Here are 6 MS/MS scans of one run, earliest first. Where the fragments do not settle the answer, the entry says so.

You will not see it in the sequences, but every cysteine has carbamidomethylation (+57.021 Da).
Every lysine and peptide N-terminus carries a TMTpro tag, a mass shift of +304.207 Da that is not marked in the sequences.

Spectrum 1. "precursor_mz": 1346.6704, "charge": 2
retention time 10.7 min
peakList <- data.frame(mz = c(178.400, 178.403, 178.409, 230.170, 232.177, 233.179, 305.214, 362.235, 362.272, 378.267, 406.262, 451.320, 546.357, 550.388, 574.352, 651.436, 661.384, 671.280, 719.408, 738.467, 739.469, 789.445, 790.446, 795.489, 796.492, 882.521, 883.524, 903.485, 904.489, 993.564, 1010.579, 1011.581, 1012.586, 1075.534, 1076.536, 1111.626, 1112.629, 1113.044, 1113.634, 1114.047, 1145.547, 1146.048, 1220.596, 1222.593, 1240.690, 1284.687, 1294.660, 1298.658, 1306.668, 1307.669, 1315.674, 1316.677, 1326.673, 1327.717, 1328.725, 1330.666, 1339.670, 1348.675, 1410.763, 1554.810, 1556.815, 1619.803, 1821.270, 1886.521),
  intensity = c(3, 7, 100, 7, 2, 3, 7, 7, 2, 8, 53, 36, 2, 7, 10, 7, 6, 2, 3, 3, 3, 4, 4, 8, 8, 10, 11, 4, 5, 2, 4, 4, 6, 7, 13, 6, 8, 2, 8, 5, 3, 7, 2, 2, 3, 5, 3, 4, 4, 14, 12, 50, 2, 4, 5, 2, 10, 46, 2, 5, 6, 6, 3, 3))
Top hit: TPASGANGDGSM(+15.99)SQTQSGSTVK
Probability correct: 0.99
Peak identities: 305.21 tag ion | 378.27 a1 | 406.26 b1 | 451.32 y1 | 546.36 a3 | 550.39 y2 | 574.35 b3 | 651.44 y3 | 661.38 b4 | 738.47 y4 | 789.45 b6 | 795.49 y5 | 882.52 y6 | 883.52 y6 isotope | 903.49 b7 | 1010.58 y7 | 1011.58 y7 isotope | 1075.53 b9 | 1111.63 y8 | 1112.63 y8 isotope | 1113.63 y8 2nd isotope

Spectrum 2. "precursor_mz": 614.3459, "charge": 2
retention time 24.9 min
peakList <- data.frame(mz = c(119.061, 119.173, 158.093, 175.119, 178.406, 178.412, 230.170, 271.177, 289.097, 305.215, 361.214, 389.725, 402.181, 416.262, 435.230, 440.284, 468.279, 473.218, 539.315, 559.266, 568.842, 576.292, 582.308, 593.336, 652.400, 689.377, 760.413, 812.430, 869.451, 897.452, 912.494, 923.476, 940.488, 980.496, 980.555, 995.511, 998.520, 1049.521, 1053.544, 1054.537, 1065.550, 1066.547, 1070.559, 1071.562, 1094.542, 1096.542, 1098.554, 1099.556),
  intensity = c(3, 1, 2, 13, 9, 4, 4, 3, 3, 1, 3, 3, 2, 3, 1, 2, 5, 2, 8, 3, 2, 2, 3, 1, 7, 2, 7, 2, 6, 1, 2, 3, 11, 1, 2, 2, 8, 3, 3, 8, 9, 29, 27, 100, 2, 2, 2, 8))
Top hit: YAICGAIR
Probability correct: 0.99
Peak identities: 158.09 y1-NH3 | 175.12 y1 | 271.18 y2-NH3 | 289.10 internal CGA | 305.22 tag ion | 402.18 internal AICG | 416.26 y4 | 440.28 a1 | 468.28 b1 | 539.32 b2 | 559.27 y5-NH3 | 576.29 y5 | 652.40 b3 | 689.38 y6 | 760.41 y7 | 812.43 b4 | 869.45 b5 | 912.49 a6 | 940.49 b6

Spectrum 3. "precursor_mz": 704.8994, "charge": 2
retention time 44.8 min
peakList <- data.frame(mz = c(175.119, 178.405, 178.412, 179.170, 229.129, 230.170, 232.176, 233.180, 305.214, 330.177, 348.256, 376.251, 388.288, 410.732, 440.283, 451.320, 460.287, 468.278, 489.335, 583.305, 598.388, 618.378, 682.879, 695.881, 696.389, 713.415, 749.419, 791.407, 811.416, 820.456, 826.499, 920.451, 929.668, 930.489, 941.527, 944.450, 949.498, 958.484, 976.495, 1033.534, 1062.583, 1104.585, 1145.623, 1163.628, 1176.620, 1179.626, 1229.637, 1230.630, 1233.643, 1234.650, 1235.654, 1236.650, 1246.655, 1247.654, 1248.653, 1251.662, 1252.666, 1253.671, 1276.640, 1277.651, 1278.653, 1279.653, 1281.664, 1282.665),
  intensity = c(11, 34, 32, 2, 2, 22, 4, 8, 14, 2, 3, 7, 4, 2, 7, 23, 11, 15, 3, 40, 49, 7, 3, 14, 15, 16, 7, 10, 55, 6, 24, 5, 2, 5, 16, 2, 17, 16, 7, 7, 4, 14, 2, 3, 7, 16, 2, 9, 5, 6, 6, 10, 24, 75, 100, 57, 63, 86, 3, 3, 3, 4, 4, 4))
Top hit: ALEMAELTAR
Probability correct: 0.90
Peak identities: 175.12 y1 | 229.13 y2-NH3 | 305.21 tag ion | 330.18 y3-NH3 | 348.26 a1 | 376.25 b1 | 460.29 y4 | 489.34 b2 | 618.38 b3 | 695.88 precursor-H2O^2 | 696.39 precursor-H2O^2 isotope | 749.42 b4 | 791.41 y7 | 820.46 b5 | 920.45 y8 | 949.50 b6 | 1033.53 y9 | 1062.58 b7 | 1145.62 b8-H2O | 1163.63 b8

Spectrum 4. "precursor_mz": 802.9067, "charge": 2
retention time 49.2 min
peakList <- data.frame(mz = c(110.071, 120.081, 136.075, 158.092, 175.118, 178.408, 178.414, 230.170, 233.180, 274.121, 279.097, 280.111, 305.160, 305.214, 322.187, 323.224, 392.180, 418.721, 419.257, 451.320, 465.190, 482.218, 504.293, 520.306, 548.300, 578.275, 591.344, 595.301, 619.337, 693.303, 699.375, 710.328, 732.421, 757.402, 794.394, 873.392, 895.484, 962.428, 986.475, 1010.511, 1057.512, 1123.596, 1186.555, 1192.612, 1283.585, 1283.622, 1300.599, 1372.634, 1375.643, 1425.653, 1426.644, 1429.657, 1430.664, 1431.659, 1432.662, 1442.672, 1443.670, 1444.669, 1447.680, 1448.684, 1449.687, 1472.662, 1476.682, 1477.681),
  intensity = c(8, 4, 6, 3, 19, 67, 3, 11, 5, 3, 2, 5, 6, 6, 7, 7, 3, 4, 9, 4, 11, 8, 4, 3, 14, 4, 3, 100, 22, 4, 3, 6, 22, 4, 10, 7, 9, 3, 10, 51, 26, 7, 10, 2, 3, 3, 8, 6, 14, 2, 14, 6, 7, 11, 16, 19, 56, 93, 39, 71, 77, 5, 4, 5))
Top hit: NEALYDICFR
Probability correct: 0.99
Peak identities: 120.08 imm. F | 136.08 imm. Y | 158.09 y1-NH3 | 175.12 y1 | 305.16 y2-NH3 | 305.21 tag ion | 322.19 y2 | 392.18 internal LYD | 419.26 b1 | 465.19 y3-NH3 | 482.22 y3 | 520.31 a2 | 548.30 b2 | 578.28 y4-NH3 | 591.34 a3 | 595.30 y4 | 619.34 b3 | 693.30 y5-NH3 | 710.33 y5 | 732.42 b4 | 794.39 precursor-NH3^2 | 873.39 y6 | 895.48 b5 | 986.48 y7 | 1010.51 b6 | 1057.51 y8 | 1123.60 b7 | 1186.56 y9 | 1283.62 b8

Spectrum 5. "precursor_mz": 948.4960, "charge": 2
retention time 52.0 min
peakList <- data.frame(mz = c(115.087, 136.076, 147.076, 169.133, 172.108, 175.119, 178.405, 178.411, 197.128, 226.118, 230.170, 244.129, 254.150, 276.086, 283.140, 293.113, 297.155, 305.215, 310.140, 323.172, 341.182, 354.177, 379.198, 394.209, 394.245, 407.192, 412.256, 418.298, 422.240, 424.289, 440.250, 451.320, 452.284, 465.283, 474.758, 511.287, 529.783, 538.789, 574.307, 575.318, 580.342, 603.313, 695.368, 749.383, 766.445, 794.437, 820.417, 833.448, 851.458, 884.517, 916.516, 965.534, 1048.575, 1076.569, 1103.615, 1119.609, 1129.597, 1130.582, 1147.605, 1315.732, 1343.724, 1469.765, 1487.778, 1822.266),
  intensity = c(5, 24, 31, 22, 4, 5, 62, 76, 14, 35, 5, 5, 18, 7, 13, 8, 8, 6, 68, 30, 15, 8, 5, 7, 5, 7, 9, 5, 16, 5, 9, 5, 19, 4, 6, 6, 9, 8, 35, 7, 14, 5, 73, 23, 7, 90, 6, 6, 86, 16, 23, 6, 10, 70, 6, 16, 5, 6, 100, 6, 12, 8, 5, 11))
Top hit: FQDVGPQAPVGSVYQ
Probability correct: 0.99
Peak identities: 136.08 imm. Y | 147.08 y1 | 169.13 internal PV-CO | 197.13 internal PV | 226.12 internal PQ | 244.13 internal VGS | 254.15 internal VGP | 283.14 internal GPQ | 293.11 y2-NH3 | 297.16 internal PQA | 305.22 tag ion | 310.14 y2 | 341.18 internal PVGS | 354.18 internal GPQA | 394.21 internal PQAP | 407.19 internal GSVY | 424.29 a1 | 440.25 internal PVGSV | 452.28 b1 | 580.34 b2 | 603.31 internal PVGSVY | 695.37 b3 | 749.38 y7 | 766.45 a4 | 794.44 b4 | 820.42 y8 | 833.45 b5-H2O | 851.46 b5 | 1048.58 a7 | 1076.57 b7 | 1119.61 a8 | 1129.60 b8-H2O | 1130.58 b8-NH3 | 1147.61 b8 | 1315.73 a10 | 1343.72 b10 | 1469.77 b12-H2O | 1487.78 b12

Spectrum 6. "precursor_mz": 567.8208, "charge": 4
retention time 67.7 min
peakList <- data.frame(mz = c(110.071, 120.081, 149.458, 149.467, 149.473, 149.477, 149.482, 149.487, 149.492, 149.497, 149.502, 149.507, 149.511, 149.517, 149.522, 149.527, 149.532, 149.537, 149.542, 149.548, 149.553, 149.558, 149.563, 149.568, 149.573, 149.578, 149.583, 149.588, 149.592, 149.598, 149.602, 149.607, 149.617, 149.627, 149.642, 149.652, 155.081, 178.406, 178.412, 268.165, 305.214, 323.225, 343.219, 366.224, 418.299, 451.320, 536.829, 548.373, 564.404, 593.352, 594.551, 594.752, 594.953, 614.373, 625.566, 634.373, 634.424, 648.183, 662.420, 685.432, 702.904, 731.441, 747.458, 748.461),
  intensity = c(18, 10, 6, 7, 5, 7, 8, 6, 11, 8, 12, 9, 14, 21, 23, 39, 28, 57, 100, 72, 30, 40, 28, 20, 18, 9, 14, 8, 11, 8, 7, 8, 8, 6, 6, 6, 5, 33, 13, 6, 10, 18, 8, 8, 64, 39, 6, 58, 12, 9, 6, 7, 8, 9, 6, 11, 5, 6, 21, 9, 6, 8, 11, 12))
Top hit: LPFCAM(+15.99)GVSSVIHPK at M+1
Probability correct: 0.60
Peak identities: 110.07 imm. H | 120.08 imm. F | 305.21 tag ion | 343.22 y3^2 | 418.30 b1 | 451.32 y1 | 548.37 y2 | 614.37 y9^2 | 634.42 a3 | 662.42 b3 | 685.43 y3

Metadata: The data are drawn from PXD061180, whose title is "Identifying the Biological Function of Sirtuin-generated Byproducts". Organism(s): Homo sapiens. Recorded for this sample: strain: HCT116; material: cell lysate; extract: soluble fraction after 48-58 °C heat gradient; multiplexed treatments: water control, O-acetyl-ADP-ribose, ADP-ribose, nicotinamide, NAD, AMP (1 mM each). The protease used was trypsin. Run on Orbitrap Fusion Lumos, fragmented with HCD.